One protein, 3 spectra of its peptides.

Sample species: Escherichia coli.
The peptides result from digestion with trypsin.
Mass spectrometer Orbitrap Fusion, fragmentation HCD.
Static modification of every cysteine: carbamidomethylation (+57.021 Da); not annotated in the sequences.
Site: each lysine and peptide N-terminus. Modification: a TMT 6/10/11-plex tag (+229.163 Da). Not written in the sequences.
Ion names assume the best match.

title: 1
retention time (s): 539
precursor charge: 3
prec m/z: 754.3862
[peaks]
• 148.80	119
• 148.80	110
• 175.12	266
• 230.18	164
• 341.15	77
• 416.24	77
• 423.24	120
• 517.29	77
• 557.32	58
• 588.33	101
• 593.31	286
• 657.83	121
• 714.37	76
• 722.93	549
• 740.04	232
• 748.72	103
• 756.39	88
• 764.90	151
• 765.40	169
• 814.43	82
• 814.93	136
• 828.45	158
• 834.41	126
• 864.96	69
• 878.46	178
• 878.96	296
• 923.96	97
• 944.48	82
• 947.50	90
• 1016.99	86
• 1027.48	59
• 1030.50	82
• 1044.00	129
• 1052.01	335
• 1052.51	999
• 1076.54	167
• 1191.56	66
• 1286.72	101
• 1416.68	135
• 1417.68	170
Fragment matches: y1 at 175.12; internal PQD at 341.15; b2 at 416.24; b6²⁺ at 423.24; b3 at 517.29; b4 at 588.33; b9²⁺ at 593.31; b10²⁺ at 657.83; b11²⁺ at 714.37; precursor-NH3³⁺ at 748.72; b12-NH3²⁺ at 756.39; b12²⁺ at 764.90; b12²⁺ iso1 at 765.40; b13²⁺ at 814.43; b13²⁺ iso1 at 814.93; b6-NH3 at 828.45; y7 at 834.41; b14²⁺ at 878.46; b14²⁺ iso1 at 878.96; y8 at 947.50; b17²⁺ at 1044.00; y9 at 1076.54; y10 at 1191.56; y12 at 1416.68; y12 iso1 at 1417.68
Best hit: GETATRPQDEITVQMAER (prob. 0.99)

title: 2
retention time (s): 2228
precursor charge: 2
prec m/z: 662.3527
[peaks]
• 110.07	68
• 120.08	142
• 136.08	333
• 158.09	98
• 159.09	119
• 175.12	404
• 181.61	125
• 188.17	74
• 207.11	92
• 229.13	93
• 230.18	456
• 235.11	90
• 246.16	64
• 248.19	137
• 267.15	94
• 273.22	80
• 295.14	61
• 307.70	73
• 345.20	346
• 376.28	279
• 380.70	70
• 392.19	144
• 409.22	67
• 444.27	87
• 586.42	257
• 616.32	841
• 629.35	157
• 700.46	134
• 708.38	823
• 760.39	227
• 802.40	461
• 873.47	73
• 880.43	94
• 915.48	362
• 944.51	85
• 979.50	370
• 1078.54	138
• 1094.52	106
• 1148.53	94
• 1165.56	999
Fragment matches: immonium Y at 136.08; y1-NH3 at 158.09; immonium W at 159.09; y1 at 175.12; internal YA-CO at 207.11; y2-NH3 at 229.13; internal YA at 235.11; y2 at 246.16; b1 at 345.20; y3-NH3 at 392.19; y3 at 409.22; b2 at 444.27; b4 at 616.32; y5 at 708.38; b5 at 802.40; y7 at 880.43; b6 at 915.48; y8 at 979.50; b7 at 1078.54
Best hit: DVGDWLYAR (prob. 0.99)

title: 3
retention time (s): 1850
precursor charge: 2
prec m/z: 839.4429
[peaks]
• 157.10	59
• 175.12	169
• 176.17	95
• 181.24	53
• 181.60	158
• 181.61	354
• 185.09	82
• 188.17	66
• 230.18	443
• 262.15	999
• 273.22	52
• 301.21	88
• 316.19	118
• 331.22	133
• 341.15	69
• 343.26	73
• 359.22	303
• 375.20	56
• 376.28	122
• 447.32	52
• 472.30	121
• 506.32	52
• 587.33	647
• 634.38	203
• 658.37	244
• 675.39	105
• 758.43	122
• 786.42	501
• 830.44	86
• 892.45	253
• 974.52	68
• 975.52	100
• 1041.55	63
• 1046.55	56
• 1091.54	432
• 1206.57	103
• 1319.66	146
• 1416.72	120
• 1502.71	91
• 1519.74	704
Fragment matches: y1 at 175.12; y2 at 262.15; a1 at 331.22; b1 at 359.22; b2 at 472.30; b3 at 587.33; b4 at 658.37; a5 at 758.43; b5 at 786.42; precursor-H2O²⁺ at 830.44; y8 at 892.45; b8 at 1041.55; y10 at 1091.54; y11 at 1206.57; y12 at 1319.66; b11 at 1416.72
Best hit: ELDAQPTGFLDSR (prob. 0.99)

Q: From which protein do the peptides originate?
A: Exoribonuclease 2 (rnb, Q8X7D6).

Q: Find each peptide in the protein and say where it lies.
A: ELDAQPTGFLDSR (455-467), GETATRPQDEITVQMAER (517-534), DVGDWLYAR (544-552).

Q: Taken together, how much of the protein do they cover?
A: 40 of its 644 residues (6%).